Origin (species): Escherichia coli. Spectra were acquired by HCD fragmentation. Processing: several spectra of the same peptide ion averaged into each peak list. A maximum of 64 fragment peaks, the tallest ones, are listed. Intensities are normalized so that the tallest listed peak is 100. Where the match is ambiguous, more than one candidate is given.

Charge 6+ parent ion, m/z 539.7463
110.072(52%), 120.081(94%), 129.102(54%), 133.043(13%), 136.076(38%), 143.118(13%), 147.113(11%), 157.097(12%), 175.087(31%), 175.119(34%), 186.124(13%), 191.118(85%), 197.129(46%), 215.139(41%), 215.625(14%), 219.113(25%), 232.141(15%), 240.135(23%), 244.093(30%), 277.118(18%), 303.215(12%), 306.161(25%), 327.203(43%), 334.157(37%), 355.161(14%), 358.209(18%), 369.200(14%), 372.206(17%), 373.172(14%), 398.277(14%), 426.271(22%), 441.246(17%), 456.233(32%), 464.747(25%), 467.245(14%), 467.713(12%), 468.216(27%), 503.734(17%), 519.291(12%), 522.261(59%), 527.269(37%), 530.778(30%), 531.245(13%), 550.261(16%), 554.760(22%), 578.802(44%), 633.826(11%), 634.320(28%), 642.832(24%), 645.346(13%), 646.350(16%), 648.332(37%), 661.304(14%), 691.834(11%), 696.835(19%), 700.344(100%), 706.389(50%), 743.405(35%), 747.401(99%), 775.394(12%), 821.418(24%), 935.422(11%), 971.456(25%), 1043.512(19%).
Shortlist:
1. EILNTDSMHYHGSNAGNGGAVHSDEIASHGR	90%
Molecular formula: C132H201N45O49S; Calculated monoisotopic mass: 3232.4340 Da; Order not fixed by the main ion series: E1-N17, G18-V21, S23-I26
Assignments: 110.072 = Imm-H; 215.139 = a2; 136.076 = Imm-Y; 527.269 = y5; 175.119 = y1; 456.233 = y4; 971.456 = y9; 554.760 = y10 2+; 696.835 = y14 2+; 232.141 = y2; 369.200 = y3